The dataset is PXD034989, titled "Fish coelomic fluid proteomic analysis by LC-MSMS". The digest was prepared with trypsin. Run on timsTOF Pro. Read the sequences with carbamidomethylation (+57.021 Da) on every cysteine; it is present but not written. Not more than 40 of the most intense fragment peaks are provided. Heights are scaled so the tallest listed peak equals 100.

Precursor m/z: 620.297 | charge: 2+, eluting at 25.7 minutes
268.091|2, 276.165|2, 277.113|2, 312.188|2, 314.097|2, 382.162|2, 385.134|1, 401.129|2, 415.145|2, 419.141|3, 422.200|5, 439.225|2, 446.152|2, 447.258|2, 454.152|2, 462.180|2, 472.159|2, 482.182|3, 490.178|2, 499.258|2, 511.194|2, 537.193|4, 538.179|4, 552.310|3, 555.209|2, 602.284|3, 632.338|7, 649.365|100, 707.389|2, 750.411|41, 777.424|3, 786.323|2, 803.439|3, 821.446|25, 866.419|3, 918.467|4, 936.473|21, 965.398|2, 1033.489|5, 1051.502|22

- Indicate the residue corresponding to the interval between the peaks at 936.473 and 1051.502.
  Delta = 115.029; match: aspartate (D) (residue mass 115.027).

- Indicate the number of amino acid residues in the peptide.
  11 residues long.

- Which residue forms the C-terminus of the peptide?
  Arginine [R].

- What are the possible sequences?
  1. STDDATPLYTR | 99%

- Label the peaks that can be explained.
  276.165  y2
312.188  int TPL
401.129  b4-H2O
419.141  b4
422.200  y3-NH3
439.225  y3
462.180  a5
490.178  b5
552.310  y4
632.338  y5-NH3
649.365  y5
750.411  y6
803.439  y7-H2O
821.446  y7
918.467  y8-H2O
936.473  y8
1033.489  y9-H2O
1051.502  y9

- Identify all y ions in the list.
  y2, y3, y4, y5, y6, y7, y8 and y9.

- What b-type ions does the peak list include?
  b4 and b5.

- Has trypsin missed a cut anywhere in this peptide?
  None present.

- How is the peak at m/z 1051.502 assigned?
  m/z 1051.502 is labelled y9, which refers to the last 9 residues (DDATPLYTR), charge 1+.